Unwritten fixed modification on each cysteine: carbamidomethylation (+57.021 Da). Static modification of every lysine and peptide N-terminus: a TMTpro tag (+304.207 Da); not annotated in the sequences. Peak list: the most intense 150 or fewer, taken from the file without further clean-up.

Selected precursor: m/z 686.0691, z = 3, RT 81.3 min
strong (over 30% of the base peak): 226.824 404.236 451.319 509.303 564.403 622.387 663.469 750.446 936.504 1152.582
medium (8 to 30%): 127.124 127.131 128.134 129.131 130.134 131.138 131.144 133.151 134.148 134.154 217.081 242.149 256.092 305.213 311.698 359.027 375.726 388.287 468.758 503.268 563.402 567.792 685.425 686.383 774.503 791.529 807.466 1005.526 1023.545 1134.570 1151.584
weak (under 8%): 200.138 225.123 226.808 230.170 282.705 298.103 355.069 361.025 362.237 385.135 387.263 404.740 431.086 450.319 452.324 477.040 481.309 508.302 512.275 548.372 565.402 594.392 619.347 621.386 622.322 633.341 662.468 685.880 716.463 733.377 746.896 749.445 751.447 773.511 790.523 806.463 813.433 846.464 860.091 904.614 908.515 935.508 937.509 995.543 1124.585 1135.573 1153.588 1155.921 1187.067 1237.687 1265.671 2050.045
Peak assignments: 451.319 y(1); 564.403 y(2); 282.705 y(2)²⁺; 663.469 y(3); 791.529 y(4); 904.614 y(5); 362.237 b(1); 509.303 b(2); 622.387 b(3); 750.446 b(4); 807.466 b(5); 936.504 b(6); 1023.545 b(7); 1152.582 b(8); 1265.671 b(9); 774.503 y(4)-NH3; 1005.526 b(7)-H2O; 1134.570 b(8)-H2O; 481.309 a(2); 594.392 a(3); 908.515 a(6); 995.543 a(7); 1124.585 a(8); 217.081 internal-ES; 242.149 internal-LQ; 305.213 intact tag; 127.124 reporter ion; 127.131 reporter ion; 128.134 reporter ion; 129.131 reporter ion; 130.134 reporter ion; 131.138 reporter ion; 131.144 reporter ion; 133.151 reporter ion; 134.148 reporter ion; 134.154 reporter ion; 452.324 y(1) 13C; 565.402 y(2) 13C; 751.447 b(4) 13C; 937.509 b(6) 13C; 1135.573 b(8)-H2O 13C; 1153.588 b(8) 13C
Possible sequences:
1. GFLQGESEIQVLK (99%)
Modified residues: only the fixed ones; Explained intensity: 68%; Bonds covered: 12 of 12; Protein: ABC-type transporter, ATP-binding protein (Bd0341, Q6MQW2); Observed mass: 2055.185 Da; Order not shown by the fragments: none

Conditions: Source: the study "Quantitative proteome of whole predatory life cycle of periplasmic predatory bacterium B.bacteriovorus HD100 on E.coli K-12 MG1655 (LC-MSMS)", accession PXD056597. The sample originates from Bdellovibrio bacteriovorus HD100. Sample details: strain: HD100 and K-12 MG1655; material: cell pellet; genotype: wild type; medium: Ca/HEPES buffer. Enzyme used for proteolysis: trypsin. The instrument in this experiment was Orbitrap Fusion Lumos.